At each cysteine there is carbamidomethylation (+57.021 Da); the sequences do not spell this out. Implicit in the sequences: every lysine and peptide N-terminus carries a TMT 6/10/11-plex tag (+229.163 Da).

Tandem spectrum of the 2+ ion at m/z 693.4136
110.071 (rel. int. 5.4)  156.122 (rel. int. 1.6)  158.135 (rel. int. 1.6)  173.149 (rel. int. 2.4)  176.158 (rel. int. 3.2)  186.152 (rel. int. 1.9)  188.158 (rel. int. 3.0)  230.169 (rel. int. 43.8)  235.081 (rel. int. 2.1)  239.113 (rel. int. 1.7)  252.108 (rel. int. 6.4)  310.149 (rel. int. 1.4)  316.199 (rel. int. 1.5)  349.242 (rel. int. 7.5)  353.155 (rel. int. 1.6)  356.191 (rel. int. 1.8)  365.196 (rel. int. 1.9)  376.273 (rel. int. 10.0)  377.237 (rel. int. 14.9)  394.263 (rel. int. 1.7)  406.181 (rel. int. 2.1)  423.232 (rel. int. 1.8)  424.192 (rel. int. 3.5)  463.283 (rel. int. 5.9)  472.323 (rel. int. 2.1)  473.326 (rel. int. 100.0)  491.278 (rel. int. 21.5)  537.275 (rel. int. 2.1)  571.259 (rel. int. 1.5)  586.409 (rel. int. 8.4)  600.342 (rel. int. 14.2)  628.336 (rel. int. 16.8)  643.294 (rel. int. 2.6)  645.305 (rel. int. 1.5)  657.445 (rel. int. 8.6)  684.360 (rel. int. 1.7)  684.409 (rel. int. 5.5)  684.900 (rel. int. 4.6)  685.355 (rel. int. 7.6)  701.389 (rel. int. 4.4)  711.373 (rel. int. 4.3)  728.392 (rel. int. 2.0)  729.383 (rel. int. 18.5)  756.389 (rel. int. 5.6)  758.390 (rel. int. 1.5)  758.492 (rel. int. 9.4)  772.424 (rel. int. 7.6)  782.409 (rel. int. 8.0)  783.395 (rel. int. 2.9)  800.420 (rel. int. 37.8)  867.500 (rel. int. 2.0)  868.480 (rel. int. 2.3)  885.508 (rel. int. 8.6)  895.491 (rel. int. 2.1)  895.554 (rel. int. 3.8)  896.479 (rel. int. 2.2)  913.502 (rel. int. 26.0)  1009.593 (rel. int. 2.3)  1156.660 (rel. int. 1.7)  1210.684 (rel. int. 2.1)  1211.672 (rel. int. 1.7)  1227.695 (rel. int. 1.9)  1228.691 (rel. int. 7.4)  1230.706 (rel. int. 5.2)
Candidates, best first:
1. FNHTAIPK (confident)
Modifications: only the fixed ones
Precursor error: -7.7 ppm
Share of listed intensity explained: 85%
Bond coverage: 7 of 7
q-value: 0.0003
Neutral mass: 1384.813 Da
Residues the ladder does not order: none
Explained peaks: 473.326 y2, 230.169 cleaved tag, 800.420 b5, 913.502 b6, 491.278 b2, 729.383 b4, 628.336 b3, 377.237 b1, 600.342 a3, 376.273 y1, 758.492 y5, 657.445 y4, 885.508 a6, 586.409 y3, 782.409 b5-H2O, 772.424 a5, 349.242 a1, 252.108 NH internal, 463.283 a2, 684.409 p-H2O++, 110.071 immonium H, 684.900 p-NH3++, 701.389 a4, 711.373 b4-H2O, 895.554 y6, 424.192 NHTA internal, 783.395 b5-NH3, 1009.593 y7, 896.479 b6-NH3, 895.491 b6-H2O, 365.196 b4++, 423.232 HTAI internal, 356.191 b4-H2O++, 239.113 HT internal, 353.155 NHT internal, 310.149 HTA internal

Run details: Protease: trypsin. The experiment used HCD for fragmentation.